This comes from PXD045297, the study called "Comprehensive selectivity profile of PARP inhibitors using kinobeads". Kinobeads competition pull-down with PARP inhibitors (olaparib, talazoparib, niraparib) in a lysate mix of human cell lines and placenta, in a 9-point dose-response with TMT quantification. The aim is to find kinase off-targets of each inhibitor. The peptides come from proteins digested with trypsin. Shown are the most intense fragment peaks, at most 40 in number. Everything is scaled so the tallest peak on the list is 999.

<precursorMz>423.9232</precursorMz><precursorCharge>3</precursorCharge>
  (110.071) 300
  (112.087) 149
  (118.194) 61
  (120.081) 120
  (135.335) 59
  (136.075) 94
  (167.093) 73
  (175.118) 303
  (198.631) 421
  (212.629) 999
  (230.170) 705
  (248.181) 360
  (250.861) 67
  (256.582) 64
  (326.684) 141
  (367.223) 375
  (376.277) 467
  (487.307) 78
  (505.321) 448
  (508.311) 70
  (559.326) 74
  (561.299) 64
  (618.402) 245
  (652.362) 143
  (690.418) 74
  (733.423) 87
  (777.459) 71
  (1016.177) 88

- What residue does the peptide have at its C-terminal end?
  That is lysine (K).

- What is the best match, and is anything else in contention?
  #1 (+229.16)-HGIDLEK(+229.16)	very high, 99%

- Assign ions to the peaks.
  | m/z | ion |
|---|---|
| 376.28 | y1 |
| 505.32 | y2 |
| 618.40 | y3 |
| 733.42 | y4 |
| 367.22 | b1 |
| 212.63 | b2(2+) |
| 652.36 | b4 |
| 326.68 | b4(2+) |
| 487.31 | y2-18 |
| 110.07 | immonium H |
| 230.17 | tag ion |